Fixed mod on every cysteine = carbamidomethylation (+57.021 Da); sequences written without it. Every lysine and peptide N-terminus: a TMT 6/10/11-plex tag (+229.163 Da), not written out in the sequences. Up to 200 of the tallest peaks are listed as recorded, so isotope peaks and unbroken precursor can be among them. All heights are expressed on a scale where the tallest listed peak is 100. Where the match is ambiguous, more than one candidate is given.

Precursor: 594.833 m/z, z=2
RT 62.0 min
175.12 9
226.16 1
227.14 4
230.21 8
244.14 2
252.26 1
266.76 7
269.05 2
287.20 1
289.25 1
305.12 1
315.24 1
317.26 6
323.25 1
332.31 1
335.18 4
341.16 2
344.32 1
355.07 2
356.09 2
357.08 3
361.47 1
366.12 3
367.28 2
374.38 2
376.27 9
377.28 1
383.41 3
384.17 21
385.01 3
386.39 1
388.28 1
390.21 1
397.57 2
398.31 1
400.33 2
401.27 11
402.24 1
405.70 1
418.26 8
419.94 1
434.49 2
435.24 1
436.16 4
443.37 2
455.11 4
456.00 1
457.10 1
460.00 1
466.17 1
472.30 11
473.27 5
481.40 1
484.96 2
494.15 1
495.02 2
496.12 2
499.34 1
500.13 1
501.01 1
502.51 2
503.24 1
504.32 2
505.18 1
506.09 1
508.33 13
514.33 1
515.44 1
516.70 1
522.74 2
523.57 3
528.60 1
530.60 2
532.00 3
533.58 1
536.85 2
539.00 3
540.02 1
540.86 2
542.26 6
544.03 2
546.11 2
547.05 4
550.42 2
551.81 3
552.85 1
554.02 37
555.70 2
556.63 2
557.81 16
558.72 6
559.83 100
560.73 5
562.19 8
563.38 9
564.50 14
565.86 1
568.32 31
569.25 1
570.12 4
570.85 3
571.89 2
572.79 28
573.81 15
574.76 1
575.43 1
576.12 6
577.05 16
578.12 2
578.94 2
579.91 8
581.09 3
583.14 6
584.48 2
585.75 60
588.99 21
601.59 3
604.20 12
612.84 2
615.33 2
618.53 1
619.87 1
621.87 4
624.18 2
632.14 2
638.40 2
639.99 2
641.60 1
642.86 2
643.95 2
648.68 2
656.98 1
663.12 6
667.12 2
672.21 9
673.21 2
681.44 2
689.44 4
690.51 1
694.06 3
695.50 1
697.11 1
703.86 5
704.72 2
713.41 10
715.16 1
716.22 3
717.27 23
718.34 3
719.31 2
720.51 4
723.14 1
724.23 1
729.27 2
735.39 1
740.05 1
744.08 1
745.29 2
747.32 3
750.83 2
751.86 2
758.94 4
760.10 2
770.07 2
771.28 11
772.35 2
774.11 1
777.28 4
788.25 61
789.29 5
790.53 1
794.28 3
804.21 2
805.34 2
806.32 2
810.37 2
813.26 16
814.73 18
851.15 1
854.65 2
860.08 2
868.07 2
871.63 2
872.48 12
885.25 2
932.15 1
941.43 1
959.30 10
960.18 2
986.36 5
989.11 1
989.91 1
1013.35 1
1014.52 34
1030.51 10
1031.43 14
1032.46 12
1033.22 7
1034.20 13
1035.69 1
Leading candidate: STWLAPER 0.99
PTMs: only the fixed ones | Chemical formula: C51[13C]4H86N13[15N]O15 | Monoisotopic mass: 1187.6502 Da | Bond coverage: 6 of 7 | Protein match: Beta-1,3-galactosyltransferase 6 (B3galt6, Q91Z92) | Position in protein: 72-79 | Organism: Mus musculus | Residues the ladder does not order: P6-E7
Fragment ions:
- y1, 175.12
- b1, 317.26
- y3-NH3, 384.17
- y3-NH3 isotope, 385.01
- y3, 401.27
- y3 isotope, 402.24
- b2, 418.26
- y4, 472.30
- y5-NH3, 568.32
- y5-NH3 isotope, 569.25
- precursor-H2O++, 585.75
- b3, 604.20
- b4, 717.27
- b4 isotope, 718.34
- y6, 771.28
- y6 isotope, 772.35
- b5, 788.25
- b5 isotope, 789.29
- y7, 872.48
- b7, 1014.52

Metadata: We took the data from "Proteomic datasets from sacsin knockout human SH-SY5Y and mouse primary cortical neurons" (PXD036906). Sample from Mus musculus. Digestion protease: trypsin. Fragmentation method: CID. Fragment masses are of low resolution, good to about 0.5 m/z.